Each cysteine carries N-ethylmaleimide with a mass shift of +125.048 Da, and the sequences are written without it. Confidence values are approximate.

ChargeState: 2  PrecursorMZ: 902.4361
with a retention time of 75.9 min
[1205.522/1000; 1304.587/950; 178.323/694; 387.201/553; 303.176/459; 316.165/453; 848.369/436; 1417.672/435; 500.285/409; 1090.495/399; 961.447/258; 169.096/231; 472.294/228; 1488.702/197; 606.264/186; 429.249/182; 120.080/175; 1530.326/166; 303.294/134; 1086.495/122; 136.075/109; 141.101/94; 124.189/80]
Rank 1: APFALVDEINQGMDQR, near certain
Molecular formula: C77H122N22O26S; Precursor error: -2.5 ppm; Backbone bonds with an ion: 10 of 15; Observed mass: 1802.858 Da
Peak annotations: immonium F 120.080; a2 141.101; b2 169.096; y2 303.176; b3 316.165; b4 387.201; internal-PFAL 429.249; b5 500.285; y5 606.264; y7 848.369; y8 961.447; y9 1090.495; y10 1205.522; y11 1304.587; y12 1417.672; y13 1488.702

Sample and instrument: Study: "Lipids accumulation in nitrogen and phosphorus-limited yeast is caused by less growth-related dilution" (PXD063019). Species in the dataset: Yarrowia lipolytica and Rhodotorula toruloides. Sample details: strain: IFO0880; material: cells; method: label-free data-dependent acquisition, Orbitrap Fusion Lumos. enzyme=trypsin. Tandem mass spectra were obtained by HCD.